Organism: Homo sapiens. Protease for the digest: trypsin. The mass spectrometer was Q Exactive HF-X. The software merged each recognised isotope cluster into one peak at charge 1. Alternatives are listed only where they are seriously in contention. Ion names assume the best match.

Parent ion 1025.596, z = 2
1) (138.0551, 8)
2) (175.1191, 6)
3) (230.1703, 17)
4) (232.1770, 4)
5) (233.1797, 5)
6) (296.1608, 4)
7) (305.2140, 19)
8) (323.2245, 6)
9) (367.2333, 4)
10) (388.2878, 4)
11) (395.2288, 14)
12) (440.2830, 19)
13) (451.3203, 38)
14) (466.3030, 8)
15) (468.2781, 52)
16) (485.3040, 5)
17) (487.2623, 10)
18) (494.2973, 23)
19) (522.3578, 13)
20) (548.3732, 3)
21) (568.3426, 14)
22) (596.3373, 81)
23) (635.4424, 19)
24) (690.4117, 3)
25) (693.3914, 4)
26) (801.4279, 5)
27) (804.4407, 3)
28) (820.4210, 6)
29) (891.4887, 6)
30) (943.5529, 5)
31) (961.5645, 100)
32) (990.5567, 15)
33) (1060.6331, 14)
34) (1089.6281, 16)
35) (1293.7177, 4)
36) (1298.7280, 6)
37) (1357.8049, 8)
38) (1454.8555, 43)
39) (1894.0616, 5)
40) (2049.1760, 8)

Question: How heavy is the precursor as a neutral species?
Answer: 2049.177 Da. Working: subtract the proton mass 1.00728 from the m/z, then multiply by 2.

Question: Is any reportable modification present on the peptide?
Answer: Yes. Reportable: a TMTpro tag on the N-terminus and a TMTpro tag on K14.

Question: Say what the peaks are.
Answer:
* 296.1608 = internal-PPT
* 305.2140 = cleaved tag
* 395.2288 = internal-PPTV
* 440.2830 = a1
* 451.3203 = y1
* 468.2781 = b1
* 494.2973 = internal-PPTVV
* 522.3578 = y2
* 568.3426 = a2
* 596.3373 = b2
* 635.4424 = y3
* 693.3914 = b3
* 891.4887 = b5
* 943.5529 = y7-H2O
* 961.5645 = y7
* 990.5567 = b6
* 1060.6331 = y8
* 1089.6281 = b7
* 1357.8049 = y11
* 1454.8555 = y12

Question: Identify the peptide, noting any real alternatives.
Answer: (tmtpro)-YQPPTVVPGGDLAK(tmtpro) [very strong]

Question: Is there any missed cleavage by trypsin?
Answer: No missed sites.

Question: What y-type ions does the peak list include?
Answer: y1, y2, y3, y7, y8, y11 and y12.

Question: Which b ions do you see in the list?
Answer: b1, b2, b3, b5, b6 and b7.

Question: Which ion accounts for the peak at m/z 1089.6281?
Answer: m/z 1089.6281 is identified as b7, representing the first 7 residues (YQPPTVV), charge 1+.